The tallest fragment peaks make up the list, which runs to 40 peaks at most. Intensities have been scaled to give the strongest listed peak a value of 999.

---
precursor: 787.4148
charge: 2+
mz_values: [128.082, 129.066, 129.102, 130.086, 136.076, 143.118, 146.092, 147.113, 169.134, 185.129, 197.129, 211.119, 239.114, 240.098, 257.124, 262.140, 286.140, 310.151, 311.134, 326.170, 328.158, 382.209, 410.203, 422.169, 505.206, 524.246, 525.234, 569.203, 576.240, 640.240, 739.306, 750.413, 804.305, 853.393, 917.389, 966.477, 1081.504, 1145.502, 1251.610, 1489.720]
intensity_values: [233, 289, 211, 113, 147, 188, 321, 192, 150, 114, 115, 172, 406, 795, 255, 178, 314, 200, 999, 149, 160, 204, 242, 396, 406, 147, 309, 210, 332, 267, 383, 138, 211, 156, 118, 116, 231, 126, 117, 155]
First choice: IPVEVC(cam)LTSNVNTK (prob. 0.60)
Measured neutral mass: 1572.815 Da
Ion assignments: y(1)-H2O (129.102), y(1) (147.113), y(1)-NH3 (130.086)

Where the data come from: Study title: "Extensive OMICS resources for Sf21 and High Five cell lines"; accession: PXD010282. Species in the dataset: Spodoptera frugiperda and Trichoplusia ni. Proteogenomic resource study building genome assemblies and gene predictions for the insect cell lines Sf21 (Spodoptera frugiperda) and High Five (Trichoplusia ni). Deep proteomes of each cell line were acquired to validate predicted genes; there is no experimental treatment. Sample details: strain: Sf21; material: cells; extract: tryptic peptides, high pH reversed-phase prefractionated; method: MaxQuant Andromeda peak list, HCD FTMS. Protein digestion was performed with trypsin. The software merged each recognised isotope cluster into one peak at charge 1.